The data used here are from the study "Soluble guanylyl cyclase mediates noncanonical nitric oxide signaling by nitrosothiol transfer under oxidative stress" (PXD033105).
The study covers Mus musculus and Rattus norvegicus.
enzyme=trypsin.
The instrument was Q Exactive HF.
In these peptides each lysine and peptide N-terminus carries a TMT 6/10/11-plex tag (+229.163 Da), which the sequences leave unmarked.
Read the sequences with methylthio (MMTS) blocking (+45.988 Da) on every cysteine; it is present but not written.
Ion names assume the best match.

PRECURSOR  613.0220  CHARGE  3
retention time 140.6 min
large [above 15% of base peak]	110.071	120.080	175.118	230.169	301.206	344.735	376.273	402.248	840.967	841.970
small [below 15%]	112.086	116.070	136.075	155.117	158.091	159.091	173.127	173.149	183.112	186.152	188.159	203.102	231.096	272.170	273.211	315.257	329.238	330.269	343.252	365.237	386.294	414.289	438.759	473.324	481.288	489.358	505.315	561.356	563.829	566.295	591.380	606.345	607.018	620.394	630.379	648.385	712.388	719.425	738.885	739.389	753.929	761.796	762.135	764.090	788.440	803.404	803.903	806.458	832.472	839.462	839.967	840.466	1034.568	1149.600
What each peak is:
175.12 y1
344.74 y4(2+)
402.25 y5(2+)
712.39 y11(2+)
301.21 b1
414.29 b2
561.36 b3
648.39 b4
719.43 b5
806.46 b6
1034.57 b8
1149.60 b9
753.93 b10(2+)
158.09 y1-NH3
630.38 b4-H2O
788.44 b6-H2O
273.21 a1
386.29 a2
620.39 a4
607.02 precursor-H2O(3+)
112.09 R-NH3 immonium
120.08 F immonium
230.17 whole tag
Leading candidate: AIFSASIDDKVGR
Match probability: 0.99
Elemental formula: C76[13C]8H139N19[15N]2O24
Theoretical neutral mass: 1836.0511 Da
Mass error: -3.8 ppm
Explained intensity: 53%
Bond coverage: 10 of 12
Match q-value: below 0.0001
Residues the ladder does not order: I7-D8, V11-G12